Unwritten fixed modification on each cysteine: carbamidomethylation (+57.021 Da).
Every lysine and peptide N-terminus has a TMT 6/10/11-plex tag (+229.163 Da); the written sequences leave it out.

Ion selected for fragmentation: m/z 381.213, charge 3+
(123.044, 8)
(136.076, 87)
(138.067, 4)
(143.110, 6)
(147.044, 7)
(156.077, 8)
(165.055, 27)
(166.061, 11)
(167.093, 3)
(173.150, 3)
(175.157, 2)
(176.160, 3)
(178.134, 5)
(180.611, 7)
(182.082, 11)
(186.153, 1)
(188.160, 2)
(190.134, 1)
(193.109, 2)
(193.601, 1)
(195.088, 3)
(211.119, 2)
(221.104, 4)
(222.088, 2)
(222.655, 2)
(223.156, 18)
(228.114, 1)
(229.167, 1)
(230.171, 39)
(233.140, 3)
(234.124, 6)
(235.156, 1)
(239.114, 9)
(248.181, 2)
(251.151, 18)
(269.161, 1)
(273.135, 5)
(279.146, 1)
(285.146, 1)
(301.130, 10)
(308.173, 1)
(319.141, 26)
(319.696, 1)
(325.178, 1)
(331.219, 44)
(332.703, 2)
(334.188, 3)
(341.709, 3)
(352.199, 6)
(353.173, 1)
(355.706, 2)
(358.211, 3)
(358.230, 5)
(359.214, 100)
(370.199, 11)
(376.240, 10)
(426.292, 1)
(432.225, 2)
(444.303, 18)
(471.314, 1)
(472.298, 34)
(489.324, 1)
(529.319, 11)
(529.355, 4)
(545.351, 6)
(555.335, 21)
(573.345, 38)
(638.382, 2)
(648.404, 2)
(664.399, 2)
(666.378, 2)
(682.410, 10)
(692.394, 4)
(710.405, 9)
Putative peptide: EITHIHY
Est. probability: 0.99
Molecular formula: C50[13C]4H81N12[15N]O14; Cleavages seen: 6 of 6; Organism: Mus musculus; Observed mass: 1140.617 Da; Stretches of unproven order: none
Fragment matches: b1 (359.214), imm(Y) (136.076), a1 (331.219), tag ion (230.171), b3 (573.345), b2 (472.298), y2 (319.141), b3-H2O (555.335), int(HI) (251.151), int(HI-CO) (223.156), a2 (444.303), y1 (182.082), a4 (682.410), y2-H2O (301.130), int(TH) (239.114), b4 (710.405), a3 (545.351), int(ITH) (352.199), int(TH-H2O) (221.104), b4-H2O (692.394), int(ITH-H2O) (334.188), y3 (432.225), int(TH-CO) (211.119), b4^2 (355.706), y4^2 (285.146)

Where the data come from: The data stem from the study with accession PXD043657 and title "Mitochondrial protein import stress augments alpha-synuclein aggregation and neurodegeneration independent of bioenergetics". Taxon: Mus musculus. Conditions of this sample: material: spinal cord, Triton X-100 insoluble fraction; extract: 0.5% Triton X-100 insoluble fraction. Proteins were subjected to digestion with trypsin. Measured on Orbitrap Fusion Lumos.